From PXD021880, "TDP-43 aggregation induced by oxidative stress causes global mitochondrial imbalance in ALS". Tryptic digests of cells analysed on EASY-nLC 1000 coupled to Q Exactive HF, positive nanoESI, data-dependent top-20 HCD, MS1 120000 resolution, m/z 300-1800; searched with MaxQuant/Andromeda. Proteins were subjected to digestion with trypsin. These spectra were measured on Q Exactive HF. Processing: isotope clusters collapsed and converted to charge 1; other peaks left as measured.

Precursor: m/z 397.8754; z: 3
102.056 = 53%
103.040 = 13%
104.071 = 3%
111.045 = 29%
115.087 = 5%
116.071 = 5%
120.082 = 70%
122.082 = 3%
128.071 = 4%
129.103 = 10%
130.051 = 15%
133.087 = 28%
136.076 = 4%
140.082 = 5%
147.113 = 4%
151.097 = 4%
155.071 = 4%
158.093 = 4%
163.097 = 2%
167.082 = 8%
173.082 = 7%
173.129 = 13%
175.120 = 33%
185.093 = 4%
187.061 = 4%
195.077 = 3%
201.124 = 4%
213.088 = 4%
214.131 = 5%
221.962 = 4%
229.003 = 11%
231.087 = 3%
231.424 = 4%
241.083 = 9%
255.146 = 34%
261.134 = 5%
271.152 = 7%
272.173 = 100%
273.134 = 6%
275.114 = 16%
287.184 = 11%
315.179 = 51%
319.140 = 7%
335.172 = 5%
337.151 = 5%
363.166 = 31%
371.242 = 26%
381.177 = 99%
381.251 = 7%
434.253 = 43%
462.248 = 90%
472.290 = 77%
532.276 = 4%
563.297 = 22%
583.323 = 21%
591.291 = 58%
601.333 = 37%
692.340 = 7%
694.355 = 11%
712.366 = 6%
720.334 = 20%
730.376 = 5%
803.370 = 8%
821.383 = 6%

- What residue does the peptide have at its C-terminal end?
  R, arginine.

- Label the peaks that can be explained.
  y1 +R (175.120), y2 +P (272.173), y3 +V (371.242), y4 +T (472.290), y5 +E (601.333), y6 +E (730.376), b2 +RG (214.131), b3 +T (315.179), b3(2+) (158.093), b4 +F (462.248), b5 +E (591.291), b6 +E (720.334), b7 +T (821.383), y2-NH3 (255.146), y5-H2O (583.323), y6-H2O (712.366), b7-H2O (803.370), a3 (287.184), a4 (434.253), a5 (563.297), a6 (692.340), int. TV-CO (173.129), int. TV (201.124), imm(E) (102.056), imm(F) (120.082)

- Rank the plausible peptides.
  #1 RGTFEETVPR [99%]

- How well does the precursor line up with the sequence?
  Computed m/z 397.8754, giving 0.0 ppm error.

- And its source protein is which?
  IgE-binding protein (Iap, P03975), residues 492 to 501; the same sequence is also encoded elsewhere (other genes: 4).

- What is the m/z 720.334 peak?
  Ion: b6. m/z: 720.334. Corresponds to the first 6 residues (RGTFEE), charge 1+.